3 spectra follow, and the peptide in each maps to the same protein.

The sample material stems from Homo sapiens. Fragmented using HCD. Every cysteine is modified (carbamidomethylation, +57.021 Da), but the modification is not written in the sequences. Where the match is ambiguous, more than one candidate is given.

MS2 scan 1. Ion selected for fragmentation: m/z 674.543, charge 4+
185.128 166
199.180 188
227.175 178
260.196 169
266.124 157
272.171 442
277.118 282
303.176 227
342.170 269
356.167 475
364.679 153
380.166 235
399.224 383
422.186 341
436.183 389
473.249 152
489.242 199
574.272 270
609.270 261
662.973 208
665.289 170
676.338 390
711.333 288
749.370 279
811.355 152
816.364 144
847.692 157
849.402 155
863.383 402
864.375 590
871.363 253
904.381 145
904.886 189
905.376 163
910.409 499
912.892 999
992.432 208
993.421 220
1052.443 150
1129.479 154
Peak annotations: b2 = 266.124, y2 = 303.176, b7 2+ = 356.167, b4 = 380.166, b8 2+ = 436.183, y4 = 489.242, b6 = 574.272, b7 = 711.333, y7 = 863.383, y14 2+ = 864.375, b8 = 871.363, y15-NH3 2+ = 904.381, y15-NH3 2+ 13C = 904.886, y15 2+ = 912.892, y8 = 992.432, y17-H2O 2+ = 1052.443, y9 = 1129.479
Possible peptides: {"HQGGPPHCPPWNNSHEGMWGEQR": 0.99}

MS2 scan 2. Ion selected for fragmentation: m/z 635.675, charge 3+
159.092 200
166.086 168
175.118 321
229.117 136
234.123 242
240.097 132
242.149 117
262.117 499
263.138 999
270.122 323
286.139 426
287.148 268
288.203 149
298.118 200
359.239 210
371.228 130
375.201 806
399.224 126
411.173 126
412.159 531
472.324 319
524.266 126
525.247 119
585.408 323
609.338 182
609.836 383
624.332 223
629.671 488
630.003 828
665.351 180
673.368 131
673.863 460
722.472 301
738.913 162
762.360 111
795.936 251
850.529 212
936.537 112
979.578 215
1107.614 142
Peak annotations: imm. W = 159.092, y1 = 175.118, int. LQ = 242.149, a2 = 287.148, y2 = 288.203, b2-NH3 = 298.118, y3 = 359.239, b3-H2O = 411.173, b3-NH3 = 412.159, y4 = 472.324, b4-H2O = 524.266, b4-NH3 = 525.247, y5 = 585.408, y10-H2O 2+ = 609.338, y10-NH3 2+ = 609.836, precursor-H2O 3+ = 629.671, precursor-NH3 3+ = 630.003, y11-H2O 2+ = 673.368, y11-NH3 2+ = 673.863, y6 = 722.472, y12 2+ = 738.913, y13 2+ = 795.936, y7 = 850.529, y8 = 979.578, y9 = 1107.614
Possible peptides: {"QWNLQQQEQHLLALR": 0.99}

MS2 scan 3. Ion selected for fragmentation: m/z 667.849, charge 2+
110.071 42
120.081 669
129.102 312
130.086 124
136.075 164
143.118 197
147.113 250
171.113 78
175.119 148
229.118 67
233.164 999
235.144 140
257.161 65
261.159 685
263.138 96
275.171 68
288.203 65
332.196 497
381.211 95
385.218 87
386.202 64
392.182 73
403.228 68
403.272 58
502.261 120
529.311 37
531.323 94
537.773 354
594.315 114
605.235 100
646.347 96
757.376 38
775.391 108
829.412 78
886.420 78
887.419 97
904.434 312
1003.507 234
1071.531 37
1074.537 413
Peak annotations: imm. F = 120.081, y1-H2O = 129.102, y1-NH3 = 130.086, int. AV-CO = 143.118, y1 = 147.113, int. AV = 171.113, int. VE = 229.118, a2 = 233.164, y2-H2O = 257.161, b2 = 261.159, y2 = 275.171, b3 = 332.196, y3-H2O = 385.218, y3-NH3 = 386.202, y3 = 403.228, y4 = 531.323, y9 2+ = 537.773, y10 2+ = 594.315, y5 = 646.347, y6-H2O = 757.376, y6 = 775.391, y7-H2O = 886.420, y7 = 904.434, y8 = 1003.507, y9 = 1074.537
Possible peptides: {"FLAVEEDKQQK": 0.99}

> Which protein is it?
Calcium homeostasis endoplasmic reticulum protein (CHERP, Q8IWX8).

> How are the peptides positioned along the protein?
QWNLQQQEQHLLALR (113-127), FLAVEEDKQQK (249-259), HQGGPPHCPPWNNSHEGMWGEQR (445-467).

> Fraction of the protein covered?
They cover 49 of 916 residues (5%).